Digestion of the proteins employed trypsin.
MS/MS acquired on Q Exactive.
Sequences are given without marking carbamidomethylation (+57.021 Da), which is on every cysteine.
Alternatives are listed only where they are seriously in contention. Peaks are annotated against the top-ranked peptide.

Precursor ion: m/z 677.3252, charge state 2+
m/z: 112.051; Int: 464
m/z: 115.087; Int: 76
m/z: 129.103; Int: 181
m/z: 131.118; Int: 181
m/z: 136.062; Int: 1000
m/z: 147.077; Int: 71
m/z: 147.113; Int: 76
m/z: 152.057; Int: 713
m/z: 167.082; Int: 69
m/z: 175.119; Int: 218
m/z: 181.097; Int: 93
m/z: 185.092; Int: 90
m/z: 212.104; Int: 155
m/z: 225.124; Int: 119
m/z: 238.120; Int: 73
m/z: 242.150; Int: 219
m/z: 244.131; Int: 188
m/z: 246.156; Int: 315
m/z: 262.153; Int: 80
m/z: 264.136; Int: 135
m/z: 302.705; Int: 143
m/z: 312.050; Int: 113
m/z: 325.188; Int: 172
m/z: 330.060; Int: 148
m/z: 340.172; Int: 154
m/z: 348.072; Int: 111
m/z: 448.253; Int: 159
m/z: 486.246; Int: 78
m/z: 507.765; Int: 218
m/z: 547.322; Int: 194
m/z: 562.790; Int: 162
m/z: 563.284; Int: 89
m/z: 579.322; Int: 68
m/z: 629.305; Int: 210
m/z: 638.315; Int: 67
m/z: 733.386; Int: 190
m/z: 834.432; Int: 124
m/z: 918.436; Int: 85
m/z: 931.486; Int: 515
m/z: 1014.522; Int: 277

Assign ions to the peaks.
y1+ 175.119 | y2+ 262.153 | y4+ 448.253 | y5+ 547.322 | y7+ 733.386 | y8+ 834.432 | y9+ 931.486 | b2+ 242.150 | y10-H3PO4+ 1014.522 | y10-H3PO4++ 507.765 | b2-NH3+ 225.124 | b3-H3PO4+ 325.188

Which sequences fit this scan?
1. IQT[Phospho]PTGEVSVSR	99%

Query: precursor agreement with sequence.
Calculated m/z: 677.3241; error: +1.6 ppm.